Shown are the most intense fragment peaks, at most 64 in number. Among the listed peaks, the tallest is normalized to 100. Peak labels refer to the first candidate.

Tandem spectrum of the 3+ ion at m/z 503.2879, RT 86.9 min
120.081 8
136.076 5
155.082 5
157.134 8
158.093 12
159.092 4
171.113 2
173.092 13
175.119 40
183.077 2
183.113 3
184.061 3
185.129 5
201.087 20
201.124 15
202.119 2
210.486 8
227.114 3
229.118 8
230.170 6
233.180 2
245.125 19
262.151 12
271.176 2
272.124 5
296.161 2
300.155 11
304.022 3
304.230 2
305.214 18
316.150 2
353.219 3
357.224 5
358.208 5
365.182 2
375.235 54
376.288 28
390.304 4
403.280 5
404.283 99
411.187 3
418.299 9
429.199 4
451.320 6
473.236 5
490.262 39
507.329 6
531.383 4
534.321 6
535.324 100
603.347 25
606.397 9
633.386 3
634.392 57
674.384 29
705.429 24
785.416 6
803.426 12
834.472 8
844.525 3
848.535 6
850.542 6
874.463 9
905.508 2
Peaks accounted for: 175.119 (y1), 262.151 (y2), 375.235 (y3), 490.262 (y4), 603.347 (y5), 674.384 (y6), 803.426 (y7), 874.463 (y8), 404.283 (b1), 535.324 (b2), 634.392 (b3), 705.429 (b4), 834.472 (b5), 905.508 (b6), 158.093 (y1-NH3), 245.125 (y2-NH3), 357.224 (y3-H2O), 358.208 (y3-NH3), 473.236 (y4-NH3), 785.416 (y7-H2O), 376.288 (a1), 507.329 (a2), 606.397 (a3), 157.134 (internal AL-CO), 171.113 (internal VA), 173.092 (internal AE-CO), 183.077 (internal AE-H2O), 183.113 (internal IS-H2O), 185.129 (internal AL), 201.087 (internal AE), 201.124 (internal IS), 229.118 (internal LD), 272.124 (internal AEA), 300.155 (internal VAE), 316.150 (internal DIS), 429.199 (internal EALD), 305.214 (intact tag)
Match: [TMTpro]-VMVAEALDISR [99%]
Elemental formula: C59[13C]7H115N15[15N]2O20S
Precursor mass error: +1.2 ppm
Explained intensity: 86%
Cleavages seen: 10 of 10
Neutral mass: 1506.842 Da
Order taken from the database: none

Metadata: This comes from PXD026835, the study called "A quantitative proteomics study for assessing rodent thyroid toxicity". The sample under study is from Rattus norvegicus. Male Wistar rats were fed the direct thyroid toxicant propylthiouracil or the indirect toxicant phenytoin at two doses for 2 or 4 weeks, or 4 weeks plus 2 weeks recovery, with vehicle-diet controls, to study thyroid toxicity by multi-omics. Liver and thyroid proteomes were measured in TMTpro 16-plex mixes, each combining treatment groups, controls and a pooled reference. The runs here are the two fractions of one liver TMT mix. Conditions of this sample: strain: Wistar (RjHan:WI), male; material: liver; fraction: 1. Peptides were produced with trypsin as the protease. MS instrument: Q Exactive HF | fragmentation: HCD.